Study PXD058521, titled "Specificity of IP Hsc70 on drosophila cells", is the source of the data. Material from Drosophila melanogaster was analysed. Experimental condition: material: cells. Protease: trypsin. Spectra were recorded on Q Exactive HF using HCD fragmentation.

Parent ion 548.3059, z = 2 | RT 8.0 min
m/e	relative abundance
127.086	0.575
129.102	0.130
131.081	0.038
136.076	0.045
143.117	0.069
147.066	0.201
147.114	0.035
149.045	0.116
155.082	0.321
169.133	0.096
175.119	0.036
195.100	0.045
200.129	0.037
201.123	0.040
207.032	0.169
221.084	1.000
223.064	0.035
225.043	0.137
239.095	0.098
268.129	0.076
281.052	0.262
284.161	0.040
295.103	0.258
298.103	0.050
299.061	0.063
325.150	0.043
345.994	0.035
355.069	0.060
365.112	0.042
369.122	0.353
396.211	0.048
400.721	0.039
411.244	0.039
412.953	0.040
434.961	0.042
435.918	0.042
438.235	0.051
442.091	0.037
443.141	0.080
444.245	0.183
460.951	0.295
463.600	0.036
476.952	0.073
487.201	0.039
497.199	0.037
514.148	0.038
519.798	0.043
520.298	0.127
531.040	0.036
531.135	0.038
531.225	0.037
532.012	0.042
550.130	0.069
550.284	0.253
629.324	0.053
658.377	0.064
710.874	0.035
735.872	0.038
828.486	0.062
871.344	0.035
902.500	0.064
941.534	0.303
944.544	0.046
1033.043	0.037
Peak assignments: 147.114 is y1+ +K; 444.245 is y4+ +PAE; 658.377 is y6+ +TL; 828.486 is y8+ +GI; 941.534 is y9+ +P[+15.9949]; 519.798 is y10++ +P; 155.082 is b2+ +GP; 268.129 is b3+ +P[+15.9949]; 325.150 is b4+ +G; 438.235 is b5+ +I; 129.102 is y1-H2O+; 127.086 is a2+; 284.161 is internal P[+15.9949]GI
Top hit: GPP[+15.9949]GITLPAEK (prob. 90%)
Formula: C49H82N12O16
Calculated mass: 1094.5972 Da
Error: +0.1 ppm
Backbone bonds with an ion: 7 of 10
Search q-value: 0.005
Stretches of unproven order: T6-L7, P8-E10